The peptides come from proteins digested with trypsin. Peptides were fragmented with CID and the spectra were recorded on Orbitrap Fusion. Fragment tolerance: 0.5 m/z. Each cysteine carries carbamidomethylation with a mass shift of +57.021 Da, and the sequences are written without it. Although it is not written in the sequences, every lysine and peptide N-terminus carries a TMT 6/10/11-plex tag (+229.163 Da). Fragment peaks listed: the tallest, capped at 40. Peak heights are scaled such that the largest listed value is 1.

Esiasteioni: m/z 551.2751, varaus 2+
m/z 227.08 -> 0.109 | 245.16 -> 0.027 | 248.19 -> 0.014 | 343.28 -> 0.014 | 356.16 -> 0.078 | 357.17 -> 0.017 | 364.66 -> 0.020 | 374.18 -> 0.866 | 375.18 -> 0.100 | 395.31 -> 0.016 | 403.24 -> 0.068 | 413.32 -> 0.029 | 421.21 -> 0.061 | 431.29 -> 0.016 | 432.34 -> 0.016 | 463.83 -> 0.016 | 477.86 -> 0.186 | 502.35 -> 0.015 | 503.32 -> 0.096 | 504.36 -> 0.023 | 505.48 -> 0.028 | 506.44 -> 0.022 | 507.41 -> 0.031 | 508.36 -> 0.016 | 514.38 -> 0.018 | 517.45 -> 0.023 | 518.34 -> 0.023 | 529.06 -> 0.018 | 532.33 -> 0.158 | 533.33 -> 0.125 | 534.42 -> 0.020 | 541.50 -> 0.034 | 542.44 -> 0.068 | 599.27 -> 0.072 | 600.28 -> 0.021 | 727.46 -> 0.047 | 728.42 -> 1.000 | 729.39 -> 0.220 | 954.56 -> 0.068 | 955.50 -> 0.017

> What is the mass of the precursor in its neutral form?
Evaluating 2 × (m/z − 1.00728) gives 1100.536 Da.

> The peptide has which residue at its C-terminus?
The residue is glutamate (E).

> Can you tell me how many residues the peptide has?
The peptide has 7 residues.

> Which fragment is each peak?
{"343.28": "b1", "356.16": "y3-H2O", "357.17": "y3-H2O M+1", "374.18": "y3", "375.18": "y3 M+1", "503.32": "b2", "504.36": "b2 M+1", "542.44": "parent-H2O^2+", "599.27": "y5", "728.42": "b4", "729.39": "b4 M+1", "954.56": "b6", "955.50": "b6 M+1"}

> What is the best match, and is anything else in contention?
- ICPQPEE	0.99

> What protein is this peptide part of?
Alpha-2-macroglobulin (A2M, Q7SIH1, Bos taurus), residues 690 to 696.

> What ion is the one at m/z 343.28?
It is b1 at m/z 343.28: the first residue (I), charge 1+.

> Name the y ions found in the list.
y3 and y5.